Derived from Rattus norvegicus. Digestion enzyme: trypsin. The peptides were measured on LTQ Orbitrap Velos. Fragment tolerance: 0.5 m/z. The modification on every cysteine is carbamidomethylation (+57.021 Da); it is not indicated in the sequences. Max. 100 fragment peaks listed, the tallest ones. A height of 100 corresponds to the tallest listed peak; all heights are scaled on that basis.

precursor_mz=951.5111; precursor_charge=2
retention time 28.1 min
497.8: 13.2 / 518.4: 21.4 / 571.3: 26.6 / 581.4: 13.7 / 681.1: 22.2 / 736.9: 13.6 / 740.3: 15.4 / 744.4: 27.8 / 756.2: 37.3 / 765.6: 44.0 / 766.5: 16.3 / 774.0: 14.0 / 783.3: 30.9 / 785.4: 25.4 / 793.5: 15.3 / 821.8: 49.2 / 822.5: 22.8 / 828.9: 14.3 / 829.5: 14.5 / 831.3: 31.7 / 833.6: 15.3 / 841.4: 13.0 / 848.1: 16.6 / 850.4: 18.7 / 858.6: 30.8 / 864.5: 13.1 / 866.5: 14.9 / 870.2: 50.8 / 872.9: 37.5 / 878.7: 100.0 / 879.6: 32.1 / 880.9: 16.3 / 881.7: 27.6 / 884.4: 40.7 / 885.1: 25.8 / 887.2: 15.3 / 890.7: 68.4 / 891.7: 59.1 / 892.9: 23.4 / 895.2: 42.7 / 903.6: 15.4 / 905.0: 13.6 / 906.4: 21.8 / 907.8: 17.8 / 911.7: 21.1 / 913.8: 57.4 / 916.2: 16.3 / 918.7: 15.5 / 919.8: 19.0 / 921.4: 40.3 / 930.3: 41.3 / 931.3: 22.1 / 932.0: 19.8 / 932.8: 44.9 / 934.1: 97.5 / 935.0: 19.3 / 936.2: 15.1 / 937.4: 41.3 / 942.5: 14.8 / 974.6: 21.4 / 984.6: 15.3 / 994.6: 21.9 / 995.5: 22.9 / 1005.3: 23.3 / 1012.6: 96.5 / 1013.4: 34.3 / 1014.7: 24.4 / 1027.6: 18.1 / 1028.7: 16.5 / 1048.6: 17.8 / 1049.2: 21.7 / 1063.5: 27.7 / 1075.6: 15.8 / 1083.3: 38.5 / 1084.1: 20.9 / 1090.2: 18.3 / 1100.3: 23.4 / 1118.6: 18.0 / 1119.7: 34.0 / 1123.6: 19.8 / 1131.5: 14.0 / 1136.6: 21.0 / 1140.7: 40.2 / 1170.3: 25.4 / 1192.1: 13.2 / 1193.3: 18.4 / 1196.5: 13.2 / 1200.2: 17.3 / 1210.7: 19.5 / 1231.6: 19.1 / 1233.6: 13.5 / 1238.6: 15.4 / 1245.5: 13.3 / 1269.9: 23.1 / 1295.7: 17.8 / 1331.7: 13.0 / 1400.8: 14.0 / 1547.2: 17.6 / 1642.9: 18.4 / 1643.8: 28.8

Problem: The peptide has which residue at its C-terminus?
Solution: K, lysine.

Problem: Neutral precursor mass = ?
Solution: Multiplying (m/z − 1.00728) by 2 gives a neutral mass of 1901.008 Da.

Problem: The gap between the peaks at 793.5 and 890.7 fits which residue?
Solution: The spacing comes out at 97.2. That corresponds to proline (P), residue mass 97.1.

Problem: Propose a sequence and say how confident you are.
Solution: LGGQNYELHPEKYILK
Reliability: 0.99

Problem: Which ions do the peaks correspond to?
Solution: 518.4 y4-H2O, 744.4 b7-H2O, 774.0 y12^2, 793.5 y6, 878.7 b15^2, 890.7 y7, 895.2 y15^2, 942.5 precursor-H2O^2, 994.6 b9-H2O, 995.5 b9-NH3, 1012.6 b9, 1013.4 b9 iso1, 1027.6 y8, 1140.7 y9, 1238.6 b11, 1269.9 y10, 1642.9 b14

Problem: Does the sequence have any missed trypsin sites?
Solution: No cut occurred after K12, so the count is 1.

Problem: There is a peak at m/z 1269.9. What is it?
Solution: m/z 1269.9 is due to y10, that is, the last 10 residues (ELHPEKYILK), charge 1+.

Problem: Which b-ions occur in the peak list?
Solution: b9, b11, b14 and b15.